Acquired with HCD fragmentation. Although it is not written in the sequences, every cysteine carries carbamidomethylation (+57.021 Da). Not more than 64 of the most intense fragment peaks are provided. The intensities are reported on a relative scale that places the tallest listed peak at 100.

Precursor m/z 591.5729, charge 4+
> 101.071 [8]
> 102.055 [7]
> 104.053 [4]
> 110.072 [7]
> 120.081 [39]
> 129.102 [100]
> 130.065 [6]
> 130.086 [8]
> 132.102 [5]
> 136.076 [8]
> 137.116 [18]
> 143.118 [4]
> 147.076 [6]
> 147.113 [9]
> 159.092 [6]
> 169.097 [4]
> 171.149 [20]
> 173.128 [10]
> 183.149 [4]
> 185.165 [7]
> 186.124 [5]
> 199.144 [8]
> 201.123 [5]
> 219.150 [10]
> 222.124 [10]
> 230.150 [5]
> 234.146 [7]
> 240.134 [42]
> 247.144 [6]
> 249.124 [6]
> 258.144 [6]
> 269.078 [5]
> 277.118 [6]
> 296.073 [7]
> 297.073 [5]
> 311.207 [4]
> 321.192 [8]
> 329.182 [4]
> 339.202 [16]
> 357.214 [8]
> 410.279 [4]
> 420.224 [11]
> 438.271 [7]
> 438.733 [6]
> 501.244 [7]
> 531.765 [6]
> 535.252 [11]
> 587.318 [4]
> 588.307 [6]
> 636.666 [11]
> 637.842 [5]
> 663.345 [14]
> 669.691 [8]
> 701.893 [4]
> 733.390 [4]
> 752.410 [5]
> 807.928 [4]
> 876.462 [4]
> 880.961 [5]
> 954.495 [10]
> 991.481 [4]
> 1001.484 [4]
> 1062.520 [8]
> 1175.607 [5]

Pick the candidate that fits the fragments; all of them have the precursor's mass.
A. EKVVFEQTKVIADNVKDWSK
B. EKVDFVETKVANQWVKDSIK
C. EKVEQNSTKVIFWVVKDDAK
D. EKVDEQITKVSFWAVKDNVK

Choose A, EKVVFEQTKVIADNVKDWSK. In terms of matched b and y ions, the counts are 21 for A, 5 for B, 4 for C and 5 for D.

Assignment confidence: firm
Peak annotations: 101.071 [imm Q], 102.055 [a1], 120.081 [imm F], 129.102 [y1-H2O], 130.086 [y1-NH3], 147.113 [y1], 159.092 [imm W], 171.149 [int. VV-CO], 199.144 [int. VV], 219.150 [int. VF-CO], 230.150 [a2], 234.146 [y2], 240.134 [b2-H2O], 247.144 [int. VF], 249.124 [int. FE-CO], 258.144 [b2], 277.118 [int. FE], 339.202 [b3-H2O], 357.214 [b3], 420.224 [y3], 438.271 [b4-H2O], 438.733 [y7++], 531.765 [y9++], 535.252 [y4], 587.318 [precursor-NH3++++], 588.307 [y10++], 636.666 [y16+++], 637.842 [y11++], 663.345 [y5], 669.691 [y17+++], 701.893 [y12++], 752.410 [y13++], 807.928 [y14-NH3++], 876.462 [y7], 880.961 [y15++], 954.495 [y16++], 991.481 [y8], 1062.520 [y9], 1175.607 [y10]